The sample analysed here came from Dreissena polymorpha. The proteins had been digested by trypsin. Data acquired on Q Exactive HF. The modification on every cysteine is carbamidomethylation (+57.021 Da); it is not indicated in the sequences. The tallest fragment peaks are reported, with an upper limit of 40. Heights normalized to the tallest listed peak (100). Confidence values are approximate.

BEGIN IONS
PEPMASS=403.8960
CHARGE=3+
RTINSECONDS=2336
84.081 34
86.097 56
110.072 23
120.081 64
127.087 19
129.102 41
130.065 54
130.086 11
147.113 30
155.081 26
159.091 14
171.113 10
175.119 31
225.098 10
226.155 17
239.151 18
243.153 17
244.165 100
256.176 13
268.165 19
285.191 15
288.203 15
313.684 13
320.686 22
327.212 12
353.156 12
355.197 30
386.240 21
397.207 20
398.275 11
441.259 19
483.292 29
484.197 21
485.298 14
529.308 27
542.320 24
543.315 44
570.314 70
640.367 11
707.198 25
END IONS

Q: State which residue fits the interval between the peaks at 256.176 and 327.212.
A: Taking the difference yields 71.036, in agreement with alanine (A), residue mass 71.037.

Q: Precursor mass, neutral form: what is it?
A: 1208.666 Da, i.e. (m/z − 1.00728) × 3.

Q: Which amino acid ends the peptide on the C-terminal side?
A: K (lysine).

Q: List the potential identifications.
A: {"VRAWGPGLEPK": 0.99}

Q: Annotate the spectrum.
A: y2 at 244.17; b5 at 570.31; b2-NH3 2+ at 120.08; imm(L/I) at 86.10; y5 at 543.32; y1-H2O at 129.10; imm(K-NH3) at 84.08; y3-H2O at 355.20; y1 at 147.11; internal-GP at 155.08; a5 at 542.32; y6 2+ at 320.69; internal-PGLE at 397.21; internal-GP-CO at 127.09; internal-PGL at 268.17; b2-NH3 at 239.15; y2-H2O at 226.16; imm(W) at 159.09; b2 at 256.18; b3 at 327.21; y1-NH3 at 130.09; y6 at 640.37; internal-GL at 171.11
Looks chimeric with: SHAGMPFPPAAK, 3+, precursor 404.21. Ions: b2 at 225.10; b4 at 353.16; y4 at 386.24; y5 at 483.29; b5 at 484.20